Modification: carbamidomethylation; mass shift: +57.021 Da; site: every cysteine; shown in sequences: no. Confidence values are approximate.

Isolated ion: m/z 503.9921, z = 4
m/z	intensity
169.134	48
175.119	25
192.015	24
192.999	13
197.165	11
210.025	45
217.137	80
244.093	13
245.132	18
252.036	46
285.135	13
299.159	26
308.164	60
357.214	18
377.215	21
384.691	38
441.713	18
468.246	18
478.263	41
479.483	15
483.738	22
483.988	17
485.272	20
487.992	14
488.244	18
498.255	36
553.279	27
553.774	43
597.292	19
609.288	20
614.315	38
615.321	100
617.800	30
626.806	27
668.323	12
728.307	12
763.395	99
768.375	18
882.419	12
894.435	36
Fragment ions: 175.119 [y(1)], 377.215 [y(3)], 478.263 [y(4)], 615.321 [y(5)], 308.164 [y(5)²⁺], 768.375 [y(6)], 384.691 [y(6)²⁺], 882.419 [y(7)], 441.713 [y(7)²⁺], 498.255 [y(8)²⁺], 626.806 [y(10)²⁺], 357.214 [b(3)], 485.272 [b(4)], 614.315 [b(5)], 299.159 [y(5)-H2O²⁺], 553.279 [y(9)-H2O²⁺], 553.774 [y(9)-NH3²⁺], 617.800 [y(10)-H2O²⁺], 468.246 [b(4)-NH3], 597.292 [b(5)-NH3], 487.992 [precursor-CH4SO⁴⁺], 244.093 [int. DQ], 488.244 [precursor-CH4SO⁴⁺ 13C]
Peptide candidates:
#1 KLDQEM(ox)EQLNH(ox)HTTTR	90%
Modified residues: oxidation on M6 and oxidation on H11
Elemental formula: C81H133N27O31S
Calculated mass: 2011.9382 Da
Error: +0.6 ppm
Share of listed intensity explained: 56%
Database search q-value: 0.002
Protein match: DNA repair protein RAD50 (RAD50, Q92878)
Organism: Homo sapiens
Precursor neutral mass: 2011.939 Da

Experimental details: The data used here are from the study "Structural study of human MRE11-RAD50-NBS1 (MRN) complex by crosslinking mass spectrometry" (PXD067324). The material is from Homo sapiens. Digestion: trypsin. Tandem mass spectra were obtained on Orbitrap Exploris 480. These are deconvoluted peaks, so an ion of higher charge, the precursor included, can appear at its 1+ m/z.